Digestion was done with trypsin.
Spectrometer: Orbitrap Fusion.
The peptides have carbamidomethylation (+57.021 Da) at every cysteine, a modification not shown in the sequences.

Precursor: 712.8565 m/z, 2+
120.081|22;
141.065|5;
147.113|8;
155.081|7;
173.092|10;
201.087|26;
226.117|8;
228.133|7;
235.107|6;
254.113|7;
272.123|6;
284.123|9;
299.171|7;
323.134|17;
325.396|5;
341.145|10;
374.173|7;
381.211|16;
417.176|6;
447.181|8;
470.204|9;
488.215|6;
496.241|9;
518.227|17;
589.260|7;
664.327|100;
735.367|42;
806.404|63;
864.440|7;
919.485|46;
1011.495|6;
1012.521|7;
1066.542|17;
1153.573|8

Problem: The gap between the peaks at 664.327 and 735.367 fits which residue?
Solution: The residue mass of alanine (A) is 71.037, which matches the gap of 71.040.

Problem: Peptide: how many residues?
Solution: Peptide length = 14 residues.

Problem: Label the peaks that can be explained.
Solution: F immonium at 120.081, y1 at 147.113, a2 at 173.092, b2 at 201.087, internal-SF at 235.107, b3-H2O at 254.113, b3 at 272.123, internal-PAD at 284.123, b4-H2O at 341.145, y3 at 381.211, b5-H2O at 488.215, y4 at 496.241, internal-PADYA at 518.227, y6 at 664.327, y7 at 735.367, y8 at 806.404, y9 at 919.485, y10 at 1066.542, y11 at 1153.573

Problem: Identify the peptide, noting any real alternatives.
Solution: EAASFLAAPADYAK, probability 0.99